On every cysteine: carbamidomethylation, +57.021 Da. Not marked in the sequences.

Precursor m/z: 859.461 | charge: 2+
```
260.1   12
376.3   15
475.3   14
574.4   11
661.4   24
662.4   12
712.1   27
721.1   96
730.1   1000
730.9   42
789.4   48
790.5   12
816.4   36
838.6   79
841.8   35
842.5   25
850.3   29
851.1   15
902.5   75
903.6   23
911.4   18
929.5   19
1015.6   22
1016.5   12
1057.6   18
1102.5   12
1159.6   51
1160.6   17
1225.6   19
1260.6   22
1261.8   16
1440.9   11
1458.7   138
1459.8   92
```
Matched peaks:
376.3  y4+
475.3  y5+
574.4  y6+
661.4  y7+
789.4  y8+
902.5  y9+
1015.6  y10+
1159.6  y12+
1260.6  y13+
1458.7  y15+
730.1  y15++
260.1  b2+
816.4  b8+
929.5  b9+
1057.6  b10+
721.1  y15-H2O++
911.4  b9-H2O+
1225.6  b12-H2O+
850.3  precursor-H2O++
662.4  y7+ isotope
790.5  y8+ isotope
903.6  y9+ isotope
1016.5  y10+ isotope
1160.6  y12+ isotope
1261.8  y13+ isotope
1459.8  y15+ isotope
Matches:
1) MQPTTGSLIQSVVAASK | 99%
Molecular formula: C73H128N20O25S
Explained intensity: 88%

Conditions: In terms of species, the sample is from Magallana gigas. Experimental condition: material: gill mitochondria; extract: phosphoprotein-enriched mitochondrial proteins. The peptides result from digestion with trypsin. Fragment masses are of low resolution, good to about 0.5 m/z.